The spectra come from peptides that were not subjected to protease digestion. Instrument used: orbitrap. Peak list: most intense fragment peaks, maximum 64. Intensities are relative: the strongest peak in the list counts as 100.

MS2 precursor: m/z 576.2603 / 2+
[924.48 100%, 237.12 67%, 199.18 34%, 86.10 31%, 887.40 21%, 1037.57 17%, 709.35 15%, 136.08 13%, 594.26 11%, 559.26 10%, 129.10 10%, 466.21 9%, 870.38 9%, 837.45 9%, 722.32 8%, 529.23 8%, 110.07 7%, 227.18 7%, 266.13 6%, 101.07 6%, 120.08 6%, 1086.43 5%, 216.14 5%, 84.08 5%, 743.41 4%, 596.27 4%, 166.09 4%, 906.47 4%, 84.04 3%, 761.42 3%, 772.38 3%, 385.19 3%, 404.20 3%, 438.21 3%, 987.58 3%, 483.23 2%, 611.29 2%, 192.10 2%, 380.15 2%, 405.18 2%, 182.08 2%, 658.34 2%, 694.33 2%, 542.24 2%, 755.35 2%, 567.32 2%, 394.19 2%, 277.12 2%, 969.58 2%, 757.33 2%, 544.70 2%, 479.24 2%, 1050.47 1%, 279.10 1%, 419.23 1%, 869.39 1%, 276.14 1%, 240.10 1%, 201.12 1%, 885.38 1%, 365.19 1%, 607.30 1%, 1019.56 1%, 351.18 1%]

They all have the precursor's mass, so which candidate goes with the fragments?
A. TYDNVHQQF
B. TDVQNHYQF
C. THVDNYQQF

Final answer: A, TYDNVHQQF. Matched b and y ions: 7 for A, 3 for B and 2 for C.

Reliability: 0.99
Interpreted peaks:
mz,ion
166.09,y1
559.26,y4
658.34,y5
772.38,y6
887.40,y7
1050.47,y8
380.15,b3
276.14,y2-H2O
277.12,y2-NH3
404.20,y3-H2O
405.18,y3-NH3
542.24,y4-NH3
755.35,y6-NH3
869.39,y7-H2O
870.38,y7-NH3
237.12,a2
351.18,NVH internal
365.19,VHQ internal
394.19,HQQ internal
466.21,DNVH internal
479.24,NVHQ internal
84.04,imm(Q-NH3)
101.07,imm(Q)
110.07,imm(H)
120.08,imm(F)
136.08,imm(Y)